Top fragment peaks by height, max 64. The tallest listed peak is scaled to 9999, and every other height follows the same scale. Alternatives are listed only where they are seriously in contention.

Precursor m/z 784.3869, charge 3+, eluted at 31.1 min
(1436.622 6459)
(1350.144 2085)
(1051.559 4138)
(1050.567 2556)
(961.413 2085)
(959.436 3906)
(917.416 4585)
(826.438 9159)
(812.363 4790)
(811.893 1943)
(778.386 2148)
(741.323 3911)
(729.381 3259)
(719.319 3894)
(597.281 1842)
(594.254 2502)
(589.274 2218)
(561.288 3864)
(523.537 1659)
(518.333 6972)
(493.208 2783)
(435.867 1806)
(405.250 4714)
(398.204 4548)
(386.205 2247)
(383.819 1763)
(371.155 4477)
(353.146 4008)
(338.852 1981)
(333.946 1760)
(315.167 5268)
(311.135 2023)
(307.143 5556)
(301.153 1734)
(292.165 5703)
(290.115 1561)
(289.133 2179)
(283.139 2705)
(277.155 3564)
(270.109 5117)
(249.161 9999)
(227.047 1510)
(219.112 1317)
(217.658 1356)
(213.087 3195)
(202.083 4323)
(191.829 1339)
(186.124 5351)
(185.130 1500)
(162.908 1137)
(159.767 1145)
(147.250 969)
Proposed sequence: IYKIPDGKPENHFAFTGEC(cam)K [0.99]
Mods: carbamidomethylation on C19; Chemical formula: C107H159N27O31S; Error: -1.2 ppm; Share of listed intensity explained: 45%; Cleavages seen: 10 of 19; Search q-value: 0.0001; Precursor neutral mass: 2350.139 Da
Labelled peaks:
(1436.622 6459) [y12]
(1350.144 2085) [?]
(1051.559 4138) [?]
(1050.567 2556) [?]
(961.413 2085) [?]
(959.436 3906) [y8]
(917.416 4585) [y16++]
(826.438 9159) [?]
(812.363 4790) [y7]
(811.893 1943) [?]
(778.386 2148) [precursor-H2O+++]
(741.323 3911) [y6]
(729.381 3259) [?]
(719.319 3894) [?]
(597.281 1842) [?]
(594.254 2502) [y5]
(589.274 2218) [?]
(561.288 3864) [?]
(523.537 1659) [?]
(518.333 6972) [b4]
(493.208 2783) [y4]
(435.867 1806) [?]
(405.250 4714) [b3]
(398.204 4548) [internal PDGK]
(386.205 2247) [?]
(383.819 1763) [?]
(371.155 4477) [?]
(353.146 4008) [?]
(338.852 1981) [?]
(333.946 1760) [?]
(315.167 5268) [?]
(311.135 2023) [?]
(307.143 5556) [y2]
(301.153 1734) [internal DGK]
(292.165 5703) [?]
(290.115 1561) [y2-NH3]
(289.133 2179) [y2-H2O]
(283.139 2705) [?]
(277.155 3564) [b2]
(270.109 5117) [internal PDG]
(249.161 9999) [a2]
(227.047 1510) [?]
(219.112 1317) [?]
(217.658 1356) [?]
(213.087 3195) [?]
(202.083 4323) [?]
(191.829 1339) [?]
(186.124 5351) [?]
(185.130 1500) [?]
(162.908 1137) [?]
(159.767 1145) [?]
(147.250 969) [?]

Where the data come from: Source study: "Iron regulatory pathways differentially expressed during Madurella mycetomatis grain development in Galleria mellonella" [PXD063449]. The sample under study is from Madurella mycetomatis. Conditions of this sample: strain: MM55; material: mycelia; treatment: iron limitation; time: 7 days; medium: iron-deplete yeast nitrogen base with glucose and glutamine, pH 6.5; extract: SDS lysate, FASP tryptic digest. Cleavage enzyme: trypsin. Note that the data were acquired on Q Exactive with HCD fragmentation.